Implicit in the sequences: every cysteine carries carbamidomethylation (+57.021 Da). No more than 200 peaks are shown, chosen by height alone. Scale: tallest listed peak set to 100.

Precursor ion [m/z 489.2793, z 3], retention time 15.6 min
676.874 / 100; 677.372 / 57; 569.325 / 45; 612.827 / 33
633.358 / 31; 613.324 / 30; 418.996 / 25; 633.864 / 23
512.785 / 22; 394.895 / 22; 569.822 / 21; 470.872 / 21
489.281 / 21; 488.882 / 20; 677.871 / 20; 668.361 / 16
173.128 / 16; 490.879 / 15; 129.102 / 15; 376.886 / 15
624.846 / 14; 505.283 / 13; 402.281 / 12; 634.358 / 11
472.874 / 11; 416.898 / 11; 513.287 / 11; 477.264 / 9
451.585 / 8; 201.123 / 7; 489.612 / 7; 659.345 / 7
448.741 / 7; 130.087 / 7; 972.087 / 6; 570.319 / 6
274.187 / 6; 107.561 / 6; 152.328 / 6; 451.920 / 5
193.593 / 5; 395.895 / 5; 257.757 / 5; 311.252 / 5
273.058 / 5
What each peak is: y3 = 402.281, y7^2 = 477.264, y8^2 = 512.785, y9^2 = 569.325, y10^2 = 633.358, y11^2 = 676.874, y11^3 = 451.585, b2 = 201.123, y1-H2O = 129.102, y1-NH3 = 130.087, y10-NH3^2 = 624.846, y11-NH3^2 = 668.361, a2 = 173.128, precursor^3 = 489.281, y11^3 13C = 451.920, precursor^3 13C = 489.612, y8^2 13C = 513.287, y9^2 13C = 569.822, y9^2 13C2 = 570.319, y10^2 13C = 633.864, y11^2 13C = 677.372, y11^2 13C2 = 677.871
ID: LSQLAHREEVRK
ID confidence: 0.99
PTMs: none; Chemical formula: C62H108N22O19; Precursor error: -0.0 ppm; Intensity explained: 62%; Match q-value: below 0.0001; Organism: Bacillus atrophaeus; Measured neutral mass: 1464.816 Da

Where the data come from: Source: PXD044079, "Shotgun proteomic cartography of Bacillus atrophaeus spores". The sample is from Bacillus atrophaeus ATCC 9372. Sample details: strain: ATCC 9372; material: spores; extract: SDS-PAGE single band, trypsin digest. Digestion of the proteins employed trypsin. Spectrometer: Q Exactive HF.